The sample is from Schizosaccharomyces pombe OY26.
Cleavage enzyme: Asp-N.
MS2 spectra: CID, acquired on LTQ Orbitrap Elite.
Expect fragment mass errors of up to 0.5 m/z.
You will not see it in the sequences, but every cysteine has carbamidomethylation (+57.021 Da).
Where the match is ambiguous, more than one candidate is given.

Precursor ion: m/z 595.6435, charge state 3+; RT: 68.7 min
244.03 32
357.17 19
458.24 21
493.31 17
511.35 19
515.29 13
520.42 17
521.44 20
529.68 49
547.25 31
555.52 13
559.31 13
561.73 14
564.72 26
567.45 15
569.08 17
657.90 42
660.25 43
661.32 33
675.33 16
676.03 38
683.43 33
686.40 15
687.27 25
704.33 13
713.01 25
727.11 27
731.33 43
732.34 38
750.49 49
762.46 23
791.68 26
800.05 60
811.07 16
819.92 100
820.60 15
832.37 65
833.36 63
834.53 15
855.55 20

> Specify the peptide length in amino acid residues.
The peptide has 17 residues.

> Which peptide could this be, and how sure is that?
DAVVHPITQKLYSEGAG
Conf.: 0.99

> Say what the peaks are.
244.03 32 n/a
357.17 19 a(4)
458.24 21 n/a
493.31 17 n/a
511.35 19 n/a
515.29 13 n/a
520.42 17 n/a
521.44 20 n/a
529.68 49 n/a
547.25 31 b(15) 3+
555.52 13 n/a
559.31 13 n/a
561.73 14 n/a
564.72 26 n/a
567.45 15 n/a
569.08 17 n/a
657.90 42 n/a
660.25 43 n/a
661.32 33 n/a
675.33 16 n/a
676.03 38 n/a
683.43 33 b(12) 2+
686.40 15 n/a
687.27 25 n/a
704.33 13 n/a
713.01 25 n/a
727.11 27 b(13) 2+
731.33 43 n/a
732.34 38 n/a
750.49 49 y(14) 2+
762.46 23 n/a
791.68 26 b(14) 2+
800.05 60 y(15) 2+
811.07 16 b(15)-H2O 2+
819.92 100 b(15) 2+
820.60 15 n/a
832.37 65 n/a
833.36 63 n/a
834.53 15 n/a
855.55 20 b(16) 2+